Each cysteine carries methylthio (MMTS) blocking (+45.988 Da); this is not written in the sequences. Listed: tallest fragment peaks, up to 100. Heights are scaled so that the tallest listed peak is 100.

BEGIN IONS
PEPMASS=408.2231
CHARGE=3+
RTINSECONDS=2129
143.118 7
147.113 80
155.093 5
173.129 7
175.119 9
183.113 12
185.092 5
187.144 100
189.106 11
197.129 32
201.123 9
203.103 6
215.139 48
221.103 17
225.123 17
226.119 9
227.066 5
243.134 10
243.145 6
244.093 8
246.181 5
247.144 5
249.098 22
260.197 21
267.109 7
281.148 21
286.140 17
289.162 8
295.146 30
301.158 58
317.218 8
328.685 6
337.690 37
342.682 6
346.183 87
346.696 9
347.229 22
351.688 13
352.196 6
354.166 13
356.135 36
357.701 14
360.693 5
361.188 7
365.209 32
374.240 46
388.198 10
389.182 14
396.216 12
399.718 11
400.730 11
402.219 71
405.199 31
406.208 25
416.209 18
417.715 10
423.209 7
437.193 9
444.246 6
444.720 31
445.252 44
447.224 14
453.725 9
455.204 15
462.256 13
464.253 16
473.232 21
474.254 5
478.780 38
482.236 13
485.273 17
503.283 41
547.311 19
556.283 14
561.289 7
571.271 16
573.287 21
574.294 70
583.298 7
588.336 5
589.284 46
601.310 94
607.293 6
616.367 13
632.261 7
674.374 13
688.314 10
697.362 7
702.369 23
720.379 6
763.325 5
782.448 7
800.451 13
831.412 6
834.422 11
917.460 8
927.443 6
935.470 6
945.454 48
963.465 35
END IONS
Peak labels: y1 = 147.113, b3-H2O++ = 203.103, int. EGG = 244.093, b2-H2O = 249.098, y2 = 260.197, b2 = 267.109, b5-H2O++ = 295.146, y3 = 317.218, b6-H2O++ = 351.688, b6++ = 360.693, y10+++ = 365.209, y4 = 374.240, y8++ = 400.730, p-H2O+++ = 402.219, b3-H2O = 405.199, b7-H2O++ = 416.209, b3 = 423.209, b8-H2O++ = 444.720, b8++ = 453.725, b9-H2O++ = 473.232, y9++ = 478.780, b9++ = 482.236, y5-H2O = 485.273, y5 = 503.283, y10++ = 547.311, b5-H2O = 589.284, b5 = 607.293, y6 = 616.367, b6-H2O = 702.369, b6 = 720.379, y8-H2O = 782.448, y8 = 800.451, b7-H2O = 831.412, a9 = 935.470, b9-H2O = 945.454, b9 = 963.465
Candidate sequences:
  EHRPSLEGGLK - 0.99
PTMs: none
Monoisotopic mass: 1221.6466 Da
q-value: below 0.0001
Protein: Chromodomain-helicase-DNA-binding protein 1 (Chd1, P40201)
Location: 1615-1625
Order not fixed by the main ion series: P4-S5
Looks chimeric with: EIEVGGGR/2 at m/z 408.71, with y1 = 175.119, b2 = 243.134, y3 = 289.162, y4 = 346.183, y5 = 445.252, y6 = 574.294

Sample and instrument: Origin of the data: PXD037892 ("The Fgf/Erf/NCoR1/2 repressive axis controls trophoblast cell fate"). Species of origin: Mus musculus. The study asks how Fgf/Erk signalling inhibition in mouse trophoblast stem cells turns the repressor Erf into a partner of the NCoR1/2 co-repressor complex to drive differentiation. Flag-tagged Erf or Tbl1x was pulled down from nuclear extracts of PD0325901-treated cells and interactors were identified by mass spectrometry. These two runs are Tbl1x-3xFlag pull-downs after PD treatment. The sample: strain: TSGFP trophoblast stem cell line; material: trophoblast stem cells; genotype: Tbl1x-3xFlag overexpression; treatment: PD0325901; dose: 3 µM; extract: anti-FLAG co-immunoprecipitation of nuclear extract, on-bead digest; method: Orbitrap Fusion Lumos. Protease: trypsin. For these spectra the fragmentation method was HCD.